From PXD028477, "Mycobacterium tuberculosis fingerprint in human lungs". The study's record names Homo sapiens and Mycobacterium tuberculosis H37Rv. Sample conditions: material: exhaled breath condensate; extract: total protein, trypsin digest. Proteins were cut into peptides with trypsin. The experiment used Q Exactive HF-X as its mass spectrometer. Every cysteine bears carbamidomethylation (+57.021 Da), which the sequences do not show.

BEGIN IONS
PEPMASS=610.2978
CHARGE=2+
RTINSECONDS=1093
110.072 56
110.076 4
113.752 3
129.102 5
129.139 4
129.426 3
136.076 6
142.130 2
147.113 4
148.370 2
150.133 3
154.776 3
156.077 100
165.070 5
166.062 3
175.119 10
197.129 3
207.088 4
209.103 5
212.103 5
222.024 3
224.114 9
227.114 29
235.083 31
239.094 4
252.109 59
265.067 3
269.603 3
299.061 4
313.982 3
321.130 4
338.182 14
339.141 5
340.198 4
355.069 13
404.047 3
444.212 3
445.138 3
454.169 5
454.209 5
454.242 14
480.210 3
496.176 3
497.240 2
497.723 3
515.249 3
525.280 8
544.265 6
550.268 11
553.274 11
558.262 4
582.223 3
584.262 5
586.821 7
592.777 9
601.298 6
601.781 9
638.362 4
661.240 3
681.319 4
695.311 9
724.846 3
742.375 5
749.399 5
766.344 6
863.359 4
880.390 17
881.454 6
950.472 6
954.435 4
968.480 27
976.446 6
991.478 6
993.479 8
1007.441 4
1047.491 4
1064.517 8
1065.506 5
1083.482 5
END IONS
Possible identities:
1) NHSDQLAGGLAH	99%
Mods: none; Chemical formula: C50H78N18O18; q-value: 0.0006; Taxon: Mycobacterium tuberculosis; Cleavage: one end was not made by the enzyme; Order not fixed by the main ion series: none
Peak labels:
mz,ion
156.077,y1+
252.109,b2+
110.072,Imm-H
235.083,b2-NH3+
227.114,y2+
968.480,y10+
880.390,b9+
454.242,y5+
553.274,y11++
224.114,a2+
695.311,b6+
601.781,p-NH3++
1064.517,b11+
993.479,b10+
525.280,y6+
881.454,y9+
544.265,y11-H2O++
950.472,y10-H2O+
976.446,b10-NH3+
766.344,b7+
454.169,b4+
749.399,y8-NH3+
209.103,y2-H2O+
339.141,b3+
863.359,b9-NH3+
340.198,y3+
1047.491,b11-NH3+
321.130,b3-H2O+
638.362,y7+
582.223,b5+
444.212,int. SDQL
497.240,b10++